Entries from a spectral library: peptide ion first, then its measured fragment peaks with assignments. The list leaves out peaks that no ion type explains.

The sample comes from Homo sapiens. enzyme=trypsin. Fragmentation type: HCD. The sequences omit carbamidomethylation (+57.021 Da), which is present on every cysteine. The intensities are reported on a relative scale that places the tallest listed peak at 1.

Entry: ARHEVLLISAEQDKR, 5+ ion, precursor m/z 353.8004
- peak 833.416 0.036 = y7
- peak 819.479 0.100 = b7
- peak 746.377 0.106 = y6
- peak 706.398 0.781 = b6
- peak 678.408 0.214 = a6
- peak 675.342 0.355 = y5
- peak 658.318 0.049 = y5-NH3
- peak 657.330 0.099 = y5-H2O
- peak 593.316 1.000 = b5
- peak 565.320 0.137 = y14^3
- peak 546.300 0.375 = y4
- peak 529.274 0.132 = y4-NH3
- peak 494.247 0.671 = b4
- peak 466.252 0.044 = a4
- peak 418.245 0.167 = y3
- peak 417.209 0.759 = y7^2
- peak 410.245 0.238 = b7^2
- peak 408.206 0.052 = y7-H2O^2
- peak 373.695 0.317 = y6^2
- peak 365.203 0.121 = b3
- peak 338.176 0.211 = y5^2
- peak 329.170 0.493 = y5-H2O^2
- peak 303.214 0.980 = y2
- peak 297.161 0.717 = b5^2
- peak 286.188 0.049 = y2-NH3
- peak 265.140 0.114 = y4-NH3^2
- peak 264.648 0.108 = y4-H2O^2
- peak 247.628 0.430 = b4^2
- peak 228.145 0.042 = b2
- peak 201.123 0.133 = IS internal
- peak 201.086 0.120 = AE internal
- peak 183.112 0.102 = IS-H2O internal
- peak 175.119 0.658 = y1
- peak 173.129 0.044 = IS-CO internal
- peak 173.093 0.217 = AE-CO internal
- peak 159.077 0.359 = SA internal
- peak 158.093 0.045 = y1-NH3
- peak 141.066 0.035 = SA-H2O internal
- peak 131.082 0.808 = SA-CO internal
- peak 112.087 0.117 = imm R-NH3
- peak 110.072 0.302 = imm H
- peak 102.056 0.302 = imm E
- peak 101.071 0.093 = imm Q
Confidence: very high

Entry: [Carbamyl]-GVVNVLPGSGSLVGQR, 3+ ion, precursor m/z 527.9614
- peak 957.513 1.000 = y10
- peak 940.492 0.122 = y10-NH3
- peak 939.507 0.190 = y10-H2O
- peak 860.462 0.347 = y9
- peak 842.445 0.070 = y9-H2O
- peak 803.436 0.167 = y8
- peak 716.401 0.154 = y7
- peak 659.381 0.104 = y6
- peak 572.353 0.143 = y5
- peak 535.800 0.033 = y11^2
- peak 512.285 0.278 = b5
- peak 479.262 0.357 = y10^2
- peak 470.754 0.093 = y10-NH3^2
- peak 470.259 0.143 = y10-H2O^2
- peak 459.268 0.573 = y4
- peak 442.241 0.032 = y4-NH3
- peak 413.214 0.275 = b4
- peak 412.253 0.071 = VVNV internal
- peak 360.200 0.551 = y3
- peak 327.204 0.148 = NVL internal
- peak 313.188 0.291 = VVN internal
- peak 299.171 0.358 = b3
- peak 299.136 0.039 = PGSG internal
- peak 271.176 0.085 = a3
- peak 268.166 0.099 = LPG internal
- peak 242.114 0.057 = PGS internal
- peak 200.103 0.783 = b2
- peak 175.120 0.371 = y1
- peak 172.108 0.216 = a2
- peak 158.093 0.038 = y1-NH3
- peak 112.087 0.065 = imm R-NH3
- peak 101.072 0.115 = imm Q
Confidence: very high

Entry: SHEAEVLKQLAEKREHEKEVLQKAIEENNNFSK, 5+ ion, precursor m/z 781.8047
- peak 1293.636 0.249 = y11
- peak 1165.548 0.886 = y10
- peak 1094.504 1.000 = y9
- peak 1004.510 0.381 = y25^3
- peak 981.421 0.940 = y8
- peak 961.842 0.370 = y24^3
- peak 924.480 0.529 = y23^3 iso1
- peak 924.144 0.284 = y23^3
- peak 900.453 0.088 = y22^3
- peak 894.464 0.108 = b8
- peak 871.469 0.327 = b22^3
- peak 857.461 0.298 = y21^3
- peak 852.377 0.547 = y7
- peak 829.107 0.198 = b21^3 iso1
- peak 828.775 0.105 = b21^3
- peak 791.424 0.178 = b20^3 iso1
- peak 791.092 0.112 = b20^3
- peak 779.004 0.194 = prec-NH3^5 iso3
- peak 778.802 0.345 = prec-NH3^5 iso2
- peak 778.602 0.646 = prec-NH3^5 iso1
- peak 778.403 0.390 = prec-NH3^5
- peak 767.899 0.830 = y13^2
- peak 766.371 0.556 = b7
- peak 764.801 0.173 = y32^5 iso2
- peak 764.599 0.324 = y32^5 iso1
- peak 764.404 0.269 = y32^5
- peak 732.398 0.258 = b13^2
- peak 723.339 0.327 = y6
- peak 653.285 0.793 = b6
- peak 647.323 0.230 = y11^2
- peak 554.220 0.398 = b5
- peak 511.769 0.106 = b9^2
- peak 502.759 0.108 = b9-H2O^2
- peak 354.139 0.638 = b3
Confidence: very high

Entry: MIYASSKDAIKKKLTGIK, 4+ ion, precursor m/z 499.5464
- peak 1214.773 0.069 = y11
- peak 1099.749 0.055 = y10
- peak 1028.716 0.050 = y9
- peak 915.635 0.114 = y8
- peak 876.022 0.158 = y16^2
- peak 794.490 0.420 = y15^2
- peak 787.538 0.139 = y7
- peak 785.486 0.081 = y15-H2O^2
- peak 769.527 0.061 = y7-H2O
- peak 758.973 0.425 = y14^2
- peak 750.458 0.050 = y14-NH3^2
- peak 749.968 0.060 = y14-H2O^2
- peak 715.458 0.124 = y13^2
- peak 671.939 0.075 = y12^2
- peak 659.444 0.157 = y6
- peak 642.413 0.017 = y6-NH3
- peak 641.434 0.045 = y6-H2O
- peak 607.895 0.092 = y11^2
- peak 598.885 0.018 = y11-H2O^2
- peak 584.353 0.154 = y16^3
- peak 550.381 0.033 = y10^2
- peak 531.349 0.113 = y5
- peak 529.998 0.134 = y15^3
- peak 513.338 0.017 = y5-H2O
- peak 506.318 0.096 = y14^3
- peak 428.248 0.035 = KDAI internal
- peak 418.264 0.094 = y4
- peak 418.191 0.039 = SSKD internal
- peak 394.274 0.021 = y7^2
- peak 322.140 0.039 = YAS internal
- peak 317.216 0.047 = y3
- peak 304.128 0.019 = YAS-H2O internal
- peak 303.166 0.022 = SSK internal
- peak 277.153 0.073 = IY internal
- peak 260.195 0.022 = y2
- peak 257.197 0.035 = KK internal
- peak 249.159 0.185 = IY-CO internal
- peak 245.131 0.100 = b2
- peak 235.107 0.169 = YA internal
- peak 217.136 1.000 = a2
- peak 216.134 0.068 = SK internal
- peak 207.112 0.373 = YA-CO internal
- peak 198.123 0.023 = SK-H2O internal
- peak 159.076 0.018 = AS internal
- peak 147.113 0.210 = y1
Confidence: very high

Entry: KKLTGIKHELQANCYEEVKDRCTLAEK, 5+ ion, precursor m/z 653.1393
- peak 993.455 0.140 = y16^2
- peak 992.474 0.114 = y8
- peak 974.477 0.136 = y8-H2O
- peak 957.936 0.137 = y15^2
- peak 900.911 0.457 = y14^2
- peak 820.900 0.699 = y13^2
- peak 739.365 1.000 = y12^2
- peak 731.426 0.399 = b13^2
- peak 730.857 0.131 = y12-NH3^2
- peak 730.367 0.285 = y12-H2O^2
- peak 674.849 0.422 = y11^2
- peak 674.407 0.129 = b12^2
- peak 665.835 0.259 = y11-H2O^2
- peak 641.432 0.088 = b6
- peak 638.890 0.384 = b11^2
- peak 610.329 0.375 = y10^2
- peak 574.859 0.118 = b10^2
- peak 518.321 0.125 = b9^2
- peak 487.957 0.107 = b13^3
- peak 487.738 0.066 = y8-H2O^2
- peak 370.278 0.070 = b3
- peak 347.192 0.301 = y3
- peak 276.154 0.143 = y2
- peak 258.145 0.163 = y2-H2O
- peak 257.197 0.082 = b2
- peak 240.170 0.082 = b2-NH3
Confidence: very high

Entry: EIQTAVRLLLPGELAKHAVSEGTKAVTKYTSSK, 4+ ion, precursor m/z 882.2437
- peak 1793.920 0.075 = y17
- peak 1733.027 0.124 = b16
- peak 1604.933 0.091 = b15
- peak 1486.785 0.146 = y14
- peak 1420.811 0.181 = b13
- peak 1399.741 0.086 = y13
- peak 1270.706 0.111 = y12
- peak 1243.159 0.098 = y24-NH3^2
- peak 1198.658 0.111 = b23-H2O^2
- peak 1195.140 0.767 = y23^2
- peak 1186.637 0.177 = y23-NH3^2
- peak 1147.112 0.180 = y22^2 iso1
- peak 1146.615 0.113 = y22^2
- peak 1137.697 1.000 = b10
- peak 1128.634 0.090 = b21^2
- peak 1119.698 0.215 = b10-H2O
- peak 1112.624 0.095 = y10
- peak 1109.700 0.140 = a10
- peak 1095.282 0.296 = y31^3
- peak 1052.604 0.208 = y30^3
- peak 1024.614 0.399 = b9
- peak 1018.910 0.085 = y29^3
- peak 1007.579 0.085 = b9-NH3
- peak 1006.600 0.124 = b9-H2O
- peak 997.044 0.206 = y19^2
- peak 984.534 0.600 = y9
- peak 971.061 0.088 = b18^2
- peak 961.519 0.227 = y18^2
- peak 926.541 0.311 = b17-H2O^2
- peak 913.501 0.328 = y8
- peak 911.527 0.169 = b8
- peak 904.853 0.094 = b26^3
- peak 897.470 0.660 = y17^2
- peak 888.460 0.135 = y17-H2O^2
- peak 878.244 0.645 = prec-NH3^4 iso1
- peak 877.993 0.518 = prec-NH3^4
- peak 877.740 0.330 = prec-H2O^4
- peak 871.827 0.153 = b25^3
- peak 849.988 0.096 = y32^4
- peak 828.942 0.275 = y16^2
- peak 814.429 0.423 = y7
- peak 797.096 0.586 = y23^3
- peak 793.423 0.123 = y15^2
- peak 780.431 0.102 = b7-H2O
- peak 713.382 0.168 = y6
- peak 702.721 0.083 = y20^3
- peak 641.348 0.106 = y18^3
- peak 636.350 0.135 = y12^2 iso1
- peak 635.852 0.101 = y12^2
- peak 598.650 0.205 = y17^3
- peak 596.338 0.090 = PGELAK internal
- peak 585.288 0.216 = y5
- peak 556.817 0.097 = y10^2
- peak 492.767 0.136 = y9^2
- peak 456.267 0.134 = b8^2
- peak 422.224 0.164 = y4
- peak 399.725 0.083 = b7^2
- peak 397.207 0.128 = LPGE internal
- peak 390.720 0.128 = b7-H2O^2
- peak 353.183 0.080 = b3-H2O
- peak 321.177 0.158 = y3
- peak 284.124 0.214 = PGE internal
- peak 243.134 0.128 = b2
Confidence: very high